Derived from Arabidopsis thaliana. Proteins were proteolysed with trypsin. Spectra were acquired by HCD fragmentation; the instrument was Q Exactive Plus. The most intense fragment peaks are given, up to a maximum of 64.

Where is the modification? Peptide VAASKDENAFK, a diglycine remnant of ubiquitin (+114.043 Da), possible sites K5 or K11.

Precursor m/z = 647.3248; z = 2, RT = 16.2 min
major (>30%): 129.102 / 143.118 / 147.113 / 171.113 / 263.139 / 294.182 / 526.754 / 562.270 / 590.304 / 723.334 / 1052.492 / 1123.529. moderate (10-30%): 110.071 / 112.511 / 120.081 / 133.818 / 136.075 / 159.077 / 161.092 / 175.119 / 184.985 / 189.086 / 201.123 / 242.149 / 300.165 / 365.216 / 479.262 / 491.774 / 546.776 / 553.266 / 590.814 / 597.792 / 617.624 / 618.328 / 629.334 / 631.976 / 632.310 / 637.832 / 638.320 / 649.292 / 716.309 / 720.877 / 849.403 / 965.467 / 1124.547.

Agreement with y1 at 147.113, y2 at 294.182 and y6 at 723.334 is found for K5 but not for K11. The modification is placed on K5, which gives VAASK(gg)DENAFK.

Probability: 99%
Fragment assignments: 171.11 = b2, 562.27 = y9(2+), 723.33 = y6, 143.12 = a2, 1123.53 = y9, 526.75 = y8(2+), 147.11 = y1, 1052.49 = y8, 129.10 = y1-18, 590.30 = y5-18, 294.18 = y2, 965.47 = y7, 242.15 = b3, 597.79 = y10(2+), 120.08 = immonium F, 365.22 = y3, 553.27 = y9-18(2+), 638.32 = precursor-18(2+), 159.08 = int AS, 479.26 = y4